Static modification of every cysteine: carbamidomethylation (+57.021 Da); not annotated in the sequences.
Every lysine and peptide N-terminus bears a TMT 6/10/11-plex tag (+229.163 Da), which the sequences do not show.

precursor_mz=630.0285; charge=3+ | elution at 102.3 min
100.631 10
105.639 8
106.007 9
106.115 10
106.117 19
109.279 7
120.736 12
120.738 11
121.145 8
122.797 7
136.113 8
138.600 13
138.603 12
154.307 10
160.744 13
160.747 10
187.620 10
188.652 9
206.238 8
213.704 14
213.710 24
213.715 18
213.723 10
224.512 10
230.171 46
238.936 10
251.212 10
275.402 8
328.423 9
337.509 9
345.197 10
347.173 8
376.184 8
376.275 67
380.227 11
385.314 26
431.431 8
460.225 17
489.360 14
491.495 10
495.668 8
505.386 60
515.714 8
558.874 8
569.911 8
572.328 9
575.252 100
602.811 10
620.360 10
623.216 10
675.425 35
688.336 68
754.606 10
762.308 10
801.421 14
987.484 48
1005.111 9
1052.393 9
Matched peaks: 376.275 (y(1) +K); 489.360 (y(2) +I); 675.425 (y(4) +GE); 345.197 (b(1) +D); 460.225 (b(2) +D); 575.252 (b(3) +D); 688.336 (b(4) +I); 801.421 (b(5) +L); 987.484 (b(7) +AD); 230.171 (whole tag)
Candidate: DDDILADILGEIK
Est. probability: 99%
Chemical formula: C78[13C]8H144N16[15N]2O28; Share of listed intensity explained: 43%; Bonds covered: 9 of 12; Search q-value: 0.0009; Protein match: DNA polymerase alpha catalytic subunit (PolA1, P26019); Position in protein: 146-158; Species: Drosophila melanogaster

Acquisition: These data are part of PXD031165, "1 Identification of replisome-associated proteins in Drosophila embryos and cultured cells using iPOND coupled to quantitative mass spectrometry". The sample under study is from Drosophila melanogaster. Sample conditions: material: whole embryos; time: 3-5 h after egg laying (post-MZT); extract: iPOND streptavidin pull-down of EdU-labelled nascent chromatin; multiplexed conditions: EdU pulse and thymidine chase replicates. Peptides were produced with trypsin as the protease. Acquired with HCD fragmentation.